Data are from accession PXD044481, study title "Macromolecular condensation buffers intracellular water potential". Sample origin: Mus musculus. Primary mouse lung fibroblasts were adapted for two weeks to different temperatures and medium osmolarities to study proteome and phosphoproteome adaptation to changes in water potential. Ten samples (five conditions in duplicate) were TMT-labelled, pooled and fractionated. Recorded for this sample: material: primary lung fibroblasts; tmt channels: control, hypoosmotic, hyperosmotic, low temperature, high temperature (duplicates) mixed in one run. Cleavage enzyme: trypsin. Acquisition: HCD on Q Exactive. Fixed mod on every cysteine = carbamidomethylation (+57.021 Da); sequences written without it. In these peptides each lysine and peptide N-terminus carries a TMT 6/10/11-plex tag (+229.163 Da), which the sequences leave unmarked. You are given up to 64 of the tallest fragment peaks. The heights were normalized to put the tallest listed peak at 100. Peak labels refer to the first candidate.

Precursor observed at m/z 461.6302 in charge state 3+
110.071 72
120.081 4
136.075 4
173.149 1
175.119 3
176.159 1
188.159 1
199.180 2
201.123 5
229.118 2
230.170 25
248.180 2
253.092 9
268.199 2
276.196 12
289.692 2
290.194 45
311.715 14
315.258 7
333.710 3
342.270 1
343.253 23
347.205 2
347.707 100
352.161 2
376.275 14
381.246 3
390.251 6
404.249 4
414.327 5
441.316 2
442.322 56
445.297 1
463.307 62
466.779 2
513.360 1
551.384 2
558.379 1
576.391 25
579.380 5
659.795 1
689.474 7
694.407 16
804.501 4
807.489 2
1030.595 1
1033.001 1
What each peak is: [(376.275, "y1"), (463.307, "y2"), (576.391, "y3"), (689.474, "y4"), (804.501, "y5"), (343.253, "b1"), (442.322, "b2"), (579.380, "b3"), (290.194, "b3^2"), (694.407, "b4"), (347.707, "b4^2"), (807.489, "b5"), (404.249, "b5^2"), (445.297, "y2-H2O"), (558.379, "y3-H2O"), (315.258, "a1"), (414.327, "a2"), (551.384, "a3"), (201.123, "int(IS)"), (229.118, "int(DL)"), (253.092, "int(HD)"), (352.161, "int(VHD)"), (110.071, "H immonium"), (230.170, "cleaved tag")]
Top hit: IVHDLISK - 99%
Mods: only the fixed ones; Molecular formula: C58[13C]8H113N13[15N]2O16; Precursor error: -0.8 ppm; Cleavages seen: 7 of 7; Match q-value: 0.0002; From protein: MMS19 nucleotide excision repair protein homolog (Mms19, Q9D071); Taxon: Mus musculus; Precursor neutral mass: 1381.869 Da